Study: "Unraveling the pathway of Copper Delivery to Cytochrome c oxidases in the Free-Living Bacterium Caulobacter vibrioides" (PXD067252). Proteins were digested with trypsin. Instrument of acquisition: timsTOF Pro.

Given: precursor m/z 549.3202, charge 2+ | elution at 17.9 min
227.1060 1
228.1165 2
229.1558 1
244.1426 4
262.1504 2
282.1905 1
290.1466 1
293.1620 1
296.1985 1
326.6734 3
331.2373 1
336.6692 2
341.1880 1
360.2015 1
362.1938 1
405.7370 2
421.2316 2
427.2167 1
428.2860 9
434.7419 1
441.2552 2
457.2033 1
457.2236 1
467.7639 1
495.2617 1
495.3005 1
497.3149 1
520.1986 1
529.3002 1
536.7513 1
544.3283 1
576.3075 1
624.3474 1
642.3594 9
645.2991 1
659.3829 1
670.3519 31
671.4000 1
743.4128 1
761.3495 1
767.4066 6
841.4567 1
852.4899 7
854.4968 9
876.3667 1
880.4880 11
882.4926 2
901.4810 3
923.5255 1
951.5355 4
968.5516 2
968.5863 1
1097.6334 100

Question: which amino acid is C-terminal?
K, lysine.

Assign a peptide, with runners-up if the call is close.
SRPVTEPLAK
P(correct): 99%

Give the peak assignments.
p	1097.6334
b6	670.3519
b8	880.4880
y4	428.2860
a6	642.3594
y8	854.4968
a8	852.4899
b7	767.4066
b9	951.5355
b2	244.1426
b6-H2O++	326.6734
b5-H2O++	262.1504
b3	341.1880
PVTE internal	427.2167
y3	331.2373
a9	923.5255

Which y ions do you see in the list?
y3, y4 and y8.

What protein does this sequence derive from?
Ubiquinone/menaquinone biosynthesis C-methyltransferase UbiE (ubiE, B8GVY5), residues 173 to 182.

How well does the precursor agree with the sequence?
Calculation gives m/z 549.3193, hence an error of +1.6 ppm.